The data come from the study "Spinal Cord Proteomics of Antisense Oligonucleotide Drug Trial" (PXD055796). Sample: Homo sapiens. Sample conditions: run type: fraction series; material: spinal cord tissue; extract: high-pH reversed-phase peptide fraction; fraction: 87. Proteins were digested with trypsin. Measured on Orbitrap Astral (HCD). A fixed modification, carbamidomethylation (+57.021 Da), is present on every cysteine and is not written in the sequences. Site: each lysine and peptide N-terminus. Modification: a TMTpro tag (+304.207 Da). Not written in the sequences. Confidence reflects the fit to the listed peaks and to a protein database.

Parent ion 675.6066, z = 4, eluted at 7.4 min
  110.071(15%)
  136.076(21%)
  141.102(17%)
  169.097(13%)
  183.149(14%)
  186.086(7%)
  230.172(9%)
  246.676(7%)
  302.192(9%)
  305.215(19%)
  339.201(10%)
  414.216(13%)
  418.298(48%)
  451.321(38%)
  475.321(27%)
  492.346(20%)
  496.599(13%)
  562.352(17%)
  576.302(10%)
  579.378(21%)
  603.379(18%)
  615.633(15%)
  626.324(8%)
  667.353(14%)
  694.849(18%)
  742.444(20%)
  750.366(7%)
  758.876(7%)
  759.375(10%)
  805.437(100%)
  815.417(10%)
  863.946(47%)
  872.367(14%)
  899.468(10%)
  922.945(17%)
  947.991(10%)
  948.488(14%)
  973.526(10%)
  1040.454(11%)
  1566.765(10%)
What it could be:
1. LGQSDPAPLQHQMDIYQK and a sodium ion in place of a proton (+21.982 Da), position not fixed by the fragments, fairly high, 90%
Taxon: Homo sapiens; Measured neutral mass: 2698.397 Da
Labelled peaks:
451.32 y1 +K
579.38 y2 +Q
742.44 y3 +Y
626.32 y7^2
694.85 y8^2 +H
758.88 y9^2 +Q
815.42 y10^2 +L
863.95 y11^2 +P
576.30 y11^3
899.47 y12^2 +A
947.99 y13^2 +P
418.30 b1 +L
475.32 b2 +G
603.38 b3 +Q
805.44 b5 +SD
973.53 b7 +PA
922.95 b14^2
562.35 y2-NH3
750.37 y9-NH3^2
141.10 internal PA-CO
169.10 internal PA
186.09 internal GQ
339.20 internal PLQ
110.07 imm H
136.08 imm Y
305.22 tag ion
759.38 y9^2 M+1
948.49 y13^2 M+1